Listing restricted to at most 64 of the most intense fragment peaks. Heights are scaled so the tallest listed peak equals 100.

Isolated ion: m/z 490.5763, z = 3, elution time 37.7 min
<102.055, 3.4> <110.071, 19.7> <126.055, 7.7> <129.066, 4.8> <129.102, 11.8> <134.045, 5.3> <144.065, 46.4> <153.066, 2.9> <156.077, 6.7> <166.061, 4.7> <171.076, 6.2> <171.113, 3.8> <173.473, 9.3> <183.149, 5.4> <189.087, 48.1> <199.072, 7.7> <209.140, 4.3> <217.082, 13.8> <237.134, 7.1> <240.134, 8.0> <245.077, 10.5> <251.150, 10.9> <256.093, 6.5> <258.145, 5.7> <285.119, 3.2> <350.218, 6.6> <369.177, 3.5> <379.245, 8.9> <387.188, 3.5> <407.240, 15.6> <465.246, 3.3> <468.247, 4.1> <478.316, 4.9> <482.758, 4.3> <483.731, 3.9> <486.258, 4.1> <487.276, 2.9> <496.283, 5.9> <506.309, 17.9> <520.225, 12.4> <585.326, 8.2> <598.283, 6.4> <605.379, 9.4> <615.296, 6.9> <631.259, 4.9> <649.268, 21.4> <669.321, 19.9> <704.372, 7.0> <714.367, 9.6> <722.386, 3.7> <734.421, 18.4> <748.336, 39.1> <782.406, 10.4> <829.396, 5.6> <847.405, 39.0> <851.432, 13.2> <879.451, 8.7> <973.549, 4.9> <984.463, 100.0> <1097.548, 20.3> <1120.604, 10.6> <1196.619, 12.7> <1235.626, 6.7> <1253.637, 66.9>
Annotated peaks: y(1) +D 134.045; y(4) +KEE 520.225; y(5) +E 649.268; y(6) +V 748.336; y(7) +V 847.405; y(8) +H 984.463; y(9) +I 1097.548; y(10) +V 1196.619; y(11) +G 1253.637; b(2) +DT 217.082; b(5) +GVI 486.258; b(7) +HV 722.386; y(2)-H2O 245.077; y(5)-H2O 631.259; y(7)-H2O 829.396; y(8)-H2O²⁺ 483.731; y(11)-H2O 1235.626; b(2)-H2O 199.072; b(3)-H2O 256.093; b(5)-H2O 468.247; b(7)-H2O 704.372; a(2) 189.087; HV-CO internal 209.140; HV internal 237.134; EK-H2O internal 240.134; IH internal 251.150; EK internal 258.145; VIH internal 350.218; EKE-H2O internal 369.177; EKE internal 387.188; GVIH internal 407.240; HVVE internal 465.246; imm. E 102.055; imm. H 110.071
Sequence: DTGVIHVVEKEED, very high
Modifications: none
Formula: C62H100N16O25
Mass error: +1.7 ppm
Bond coverage: 9 of 12
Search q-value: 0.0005
Protein: Nicastrin (NCSTN, Q92542)
Protein positions: 69-81
Protein's organism: Homo sapiens
Order taken from the database: D1-T2, K10-E12

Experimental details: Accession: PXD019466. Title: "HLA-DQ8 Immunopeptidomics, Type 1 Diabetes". Sample species: Homo sapiens. Sample details: material: B lymphoblastoid cells (EBV-transformed), HLA-DQ8 immunopurified peptides; extract: anti-HLA-DQ immunoaffinity, acid elution. Protease: none. The data come from Orbitrap Fusion.